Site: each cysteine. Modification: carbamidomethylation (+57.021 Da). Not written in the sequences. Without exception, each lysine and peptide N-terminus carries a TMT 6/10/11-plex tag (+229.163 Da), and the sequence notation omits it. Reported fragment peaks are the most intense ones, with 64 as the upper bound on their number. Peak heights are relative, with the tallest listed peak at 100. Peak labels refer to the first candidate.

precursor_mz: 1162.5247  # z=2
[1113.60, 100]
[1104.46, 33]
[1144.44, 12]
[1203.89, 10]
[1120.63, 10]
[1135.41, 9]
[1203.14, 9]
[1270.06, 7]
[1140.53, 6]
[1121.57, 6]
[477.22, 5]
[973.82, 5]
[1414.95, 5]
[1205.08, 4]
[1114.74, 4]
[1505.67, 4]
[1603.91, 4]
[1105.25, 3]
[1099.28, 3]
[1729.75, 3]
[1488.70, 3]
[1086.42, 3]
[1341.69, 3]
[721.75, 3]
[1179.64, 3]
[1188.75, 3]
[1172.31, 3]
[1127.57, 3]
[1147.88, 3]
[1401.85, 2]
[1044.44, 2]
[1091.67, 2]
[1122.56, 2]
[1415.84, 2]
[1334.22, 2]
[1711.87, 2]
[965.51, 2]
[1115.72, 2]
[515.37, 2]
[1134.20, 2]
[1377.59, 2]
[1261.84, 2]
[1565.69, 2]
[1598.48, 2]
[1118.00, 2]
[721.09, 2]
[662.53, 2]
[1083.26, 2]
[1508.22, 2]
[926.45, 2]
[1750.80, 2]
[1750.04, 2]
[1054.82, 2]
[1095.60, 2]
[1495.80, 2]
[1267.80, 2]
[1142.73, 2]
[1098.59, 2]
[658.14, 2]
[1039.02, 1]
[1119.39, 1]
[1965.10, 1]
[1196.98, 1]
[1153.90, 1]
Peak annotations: 477.22 [y2 +TK] | 965.51 [y6] | 1179.64 [y8 +TI] | 1044.44 [b7] | 1488.70 [b11] | 1603.91 [b12 +D] | 515.37 [b3-H2O] | 1127.57 [b8-H2O] | 1341.69 [b10-H2O] | 1505.67 [b12-H3PO4] | 1113.60 [prec-H3PO4(2+)]
What it could be:
* ESSES(ph)TNTTIEDEDTK (weak, 40%)
* ESS(ph)ESTNTTIEDEDTK (very weak, 30%)
* ES(ph)SESTNTTIEDEDTK (very weak, 25%)
Too few site-determining ions to place the modification firmly.
Species: Mus musculus

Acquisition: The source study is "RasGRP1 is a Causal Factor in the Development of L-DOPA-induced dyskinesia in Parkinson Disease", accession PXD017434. Species of origin: Mus musculus. Experimental condition: material: striatum; treatment: L-DOPA; extract: phosphopeptide enrichment (Fe-NTA). Digestion enzyme: trypsin. The instrument in this experiment was Orbitrap Fusion; ions were fragmented by CID. MS2 resolution: low (0.5 m/z tolerance).